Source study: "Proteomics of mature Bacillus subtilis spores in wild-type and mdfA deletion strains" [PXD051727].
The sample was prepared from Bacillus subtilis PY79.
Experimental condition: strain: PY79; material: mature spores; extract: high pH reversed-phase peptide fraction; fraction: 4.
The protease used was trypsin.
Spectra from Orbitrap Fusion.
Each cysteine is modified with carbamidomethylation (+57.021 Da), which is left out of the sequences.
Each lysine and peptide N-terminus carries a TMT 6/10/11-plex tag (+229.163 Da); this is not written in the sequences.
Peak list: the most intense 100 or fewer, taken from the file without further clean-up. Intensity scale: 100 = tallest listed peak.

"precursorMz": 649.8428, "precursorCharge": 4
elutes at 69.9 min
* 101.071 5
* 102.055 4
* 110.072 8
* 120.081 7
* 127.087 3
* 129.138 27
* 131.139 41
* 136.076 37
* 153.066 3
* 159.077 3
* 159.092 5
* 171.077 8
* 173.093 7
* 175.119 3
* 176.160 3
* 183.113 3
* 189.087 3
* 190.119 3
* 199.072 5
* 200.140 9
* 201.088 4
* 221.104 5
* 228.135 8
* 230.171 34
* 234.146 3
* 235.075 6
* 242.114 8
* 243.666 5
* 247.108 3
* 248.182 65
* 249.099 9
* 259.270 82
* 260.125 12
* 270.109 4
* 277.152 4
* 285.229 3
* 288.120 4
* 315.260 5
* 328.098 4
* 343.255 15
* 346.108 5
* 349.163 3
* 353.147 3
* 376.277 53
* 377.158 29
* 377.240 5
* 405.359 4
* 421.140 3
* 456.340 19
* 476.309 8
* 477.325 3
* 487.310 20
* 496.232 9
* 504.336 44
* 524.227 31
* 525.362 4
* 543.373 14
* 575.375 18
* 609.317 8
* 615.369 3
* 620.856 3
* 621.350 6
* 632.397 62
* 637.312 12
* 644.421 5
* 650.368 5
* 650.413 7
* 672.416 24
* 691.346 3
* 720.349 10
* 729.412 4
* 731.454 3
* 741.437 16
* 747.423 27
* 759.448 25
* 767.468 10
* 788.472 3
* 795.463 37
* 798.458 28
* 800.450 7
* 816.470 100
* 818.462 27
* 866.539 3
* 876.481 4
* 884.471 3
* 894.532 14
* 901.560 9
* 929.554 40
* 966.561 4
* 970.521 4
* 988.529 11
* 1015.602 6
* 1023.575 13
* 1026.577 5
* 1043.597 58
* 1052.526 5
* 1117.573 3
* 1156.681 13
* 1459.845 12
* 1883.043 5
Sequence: ILSESGLNITSAESM(+15.99)ADGAQK
Posterior probability: 99%
Alternatives: none
Modified residues: oxidation on M15
Formula: C103[13C]8H188N26[15N]2O40S
Calculated monoisotopic mass: 2595.3467 Da
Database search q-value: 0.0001
Fragment assignments:
376.277 → y1+
504.336 → y2+
575.375 → y3+
632.397 → y4+
747.423 → y5+
818.462 → y6+
1052.526 → y8+
343.255 → b1+
456.340 → b2+
543.373 → b3+
672.416 → b4+
759.448 → b5+
816.470 → b6+
929.554 → b7+
1043.597 → b8+
1156.681 → b9+
487.310 → y2-NH3+
615.369 → y4-NH3+
729.412 → y5-H2O+
800.450 → y6-H2O+
988.529 → y8-CH4SO+
1117.573 → y9-CH4SO+
525.362 → b3-H2O+
741.437 → b5-H2O+
798.458 → b6-H2O+
1026.577 → b8-NH3+
315.260 → a1+
644.421 → a4+
731.454 → a5+
788.472 → a6+
901.560 → a7+
1015.602 → a8+
159.077 → SA internal
171.077 → TS-H2O internal
173.093 → AE-CO internal
189.087 → TS internal
200.140 → LN-CO internal
201.088 → AE internal
228.135 → LN internal
235.075 → SM(+15.99) internal
242.114 → TSA-H2O internal
260.125 → TSA internal
270.109 → SAE-H2O internal
288.120 → SAE internal
421.140 → SM(+15.99)AD internal
101.071 → imm. Q
102.055 → imm. E
230.171 → whole tag
129.138 → tag reporter
131.139 → tag reporter